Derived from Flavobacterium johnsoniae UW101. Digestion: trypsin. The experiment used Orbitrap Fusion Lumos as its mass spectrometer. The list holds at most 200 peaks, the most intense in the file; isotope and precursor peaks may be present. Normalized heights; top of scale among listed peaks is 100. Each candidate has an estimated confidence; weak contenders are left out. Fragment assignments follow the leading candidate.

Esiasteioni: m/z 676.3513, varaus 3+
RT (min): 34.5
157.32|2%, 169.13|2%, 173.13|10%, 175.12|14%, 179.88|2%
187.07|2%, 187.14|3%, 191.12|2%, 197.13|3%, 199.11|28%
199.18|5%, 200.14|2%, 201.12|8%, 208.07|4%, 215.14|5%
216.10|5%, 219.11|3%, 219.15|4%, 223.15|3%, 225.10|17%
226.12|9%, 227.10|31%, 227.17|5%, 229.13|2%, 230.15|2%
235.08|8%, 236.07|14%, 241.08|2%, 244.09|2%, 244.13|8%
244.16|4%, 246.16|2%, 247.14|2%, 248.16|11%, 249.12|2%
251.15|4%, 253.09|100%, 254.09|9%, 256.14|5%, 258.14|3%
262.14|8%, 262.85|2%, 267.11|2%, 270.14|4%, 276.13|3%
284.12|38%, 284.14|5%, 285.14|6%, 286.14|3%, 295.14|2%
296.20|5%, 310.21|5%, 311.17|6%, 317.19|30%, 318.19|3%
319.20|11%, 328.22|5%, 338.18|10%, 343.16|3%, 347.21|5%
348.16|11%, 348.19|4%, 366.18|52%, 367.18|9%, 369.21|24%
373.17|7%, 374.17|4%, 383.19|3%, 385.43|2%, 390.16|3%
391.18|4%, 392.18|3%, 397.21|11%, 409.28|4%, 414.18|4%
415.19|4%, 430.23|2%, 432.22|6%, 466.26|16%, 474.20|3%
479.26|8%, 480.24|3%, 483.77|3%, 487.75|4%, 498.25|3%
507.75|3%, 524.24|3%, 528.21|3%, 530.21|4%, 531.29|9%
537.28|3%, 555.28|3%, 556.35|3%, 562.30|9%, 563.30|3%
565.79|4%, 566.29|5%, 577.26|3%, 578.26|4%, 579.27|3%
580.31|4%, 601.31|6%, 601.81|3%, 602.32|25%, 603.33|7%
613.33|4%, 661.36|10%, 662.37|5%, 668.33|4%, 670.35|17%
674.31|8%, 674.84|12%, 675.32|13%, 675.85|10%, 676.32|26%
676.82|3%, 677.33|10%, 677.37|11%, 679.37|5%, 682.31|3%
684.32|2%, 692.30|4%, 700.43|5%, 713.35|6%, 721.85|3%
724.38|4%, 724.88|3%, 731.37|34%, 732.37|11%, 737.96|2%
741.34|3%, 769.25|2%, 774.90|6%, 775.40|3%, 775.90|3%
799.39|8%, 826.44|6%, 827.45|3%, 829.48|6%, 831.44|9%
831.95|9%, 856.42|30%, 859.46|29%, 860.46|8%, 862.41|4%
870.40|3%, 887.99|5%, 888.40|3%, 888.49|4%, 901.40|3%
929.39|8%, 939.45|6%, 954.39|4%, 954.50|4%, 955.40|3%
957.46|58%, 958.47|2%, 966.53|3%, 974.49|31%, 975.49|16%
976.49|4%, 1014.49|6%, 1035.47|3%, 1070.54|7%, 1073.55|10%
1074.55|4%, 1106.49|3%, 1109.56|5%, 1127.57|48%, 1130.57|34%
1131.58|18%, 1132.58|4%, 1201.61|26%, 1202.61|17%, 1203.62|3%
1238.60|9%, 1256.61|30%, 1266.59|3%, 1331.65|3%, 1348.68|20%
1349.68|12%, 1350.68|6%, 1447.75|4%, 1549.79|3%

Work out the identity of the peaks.
- y_1, 175.12
- y_2, 246.16
- y_3, 317.19
- y_4, 432.22
- y_5, 531.29
- y_6, 602.32
- y_7, 731.37
- y_8, 859.46
- y_8^2, 430.23
- y_9, 974.49
- y_9^2, 487.75
- y_10, 1073.55
- y_10^2, 537.28
- y_11, 1130.57
- y_11^2, 565.79
- y_12, 1201.61
- y_12^2, 601.31
- y_13, 1348.68
- y_14, 1447.75
- y_14^2, 724.38
- y_15^2, 774.90
- y_16^2, 831.44
- y_17^2, 887.99
- b_2, 253.09
- b_3, 366.18
- b_4, 479.26
- b_5, 580.31
- b_6, 679.37
- b_7, 826.44
- b_9, 954.50
- y_2-17, 229.13
- y_7-18, 713.35
- y_9-17, 957.46
- y_13-17, 1331.65
- b_2-18, 235.08
- b_3-18, 348.16
- b_5-18, 562.30
- b_6-18, 661.36
- a_2, 225.10
- a_3, 338.18
- precursor-18^3, 670.35
- internal TV-28, 173.13
- internal DA, 187.07
- internal IT-28, 187.14
- internal FA-28, 191.12
- internal IT-18, 197.13
- internal LI-28, 199.18
- internal TV, 201.12
- internal IT, 215.14
- internal FA, 219.11
- internal VF-28, 219.15
- internal HL-28, 223.15
- internal LI, 227.17
- internal KE-28, 230.15
- internal DK, 244.13
- internal VF, 247.14
- internal HL, 251.15
- internal KE, 258.14
- internal FAG, 276.13
- internal LIT-18, 310.21
- internal LIT, 328.22
- internal AGVD, 343.16
- internal TVF, 348.19
- internal DKE, 373.17
- b_2 isotope, 254.09
- y_3 isotope, 318.19
- b_3 isotope, 367.18
- b_5-18 isotope, 563.30
- y_11^2 isotope, 566.29
- y_12^2 isotope, 601.81
- y_6 isotope, 603.33
- b_6-18 isotope, 662.37
- y_14^2 isotope, 724.88
- y_7 isotope, 732.37
- y_15^2 isotope, 775.40
- y_15^2 2nd isotope, 775.90
- b_7 isotope, 827.45
- y_16^2 isotope, 831.95
- y_8 isotope, 860.46
- y_17^2 isotope, 888.49
- y_9-17 isotope, 958.47
- y_9 isotope, 975.49
- y_9 2nd isotope, 976.49
- y_11 isotope, 1131.58
- y_11 2nd isotope, 1132.58
- y_12 isotope, 1202.61
- y_12 2nd isotope, 1203.62
- y_13 isotope, 1349.68
- y_13 2nd isotope, 1350.68

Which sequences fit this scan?
DHLITVFAGVDKEAVDAAR
Match probability: 99%

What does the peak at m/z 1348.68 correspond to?
m/z 1348.68: y_13, the last 13 residues (FAGVDKEAVDAAR), charge 1+.

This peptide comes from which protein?
BrxA/BrxB family bacilliredoxin (Fjoh_0924, A5FLG5), residues 68 to 86.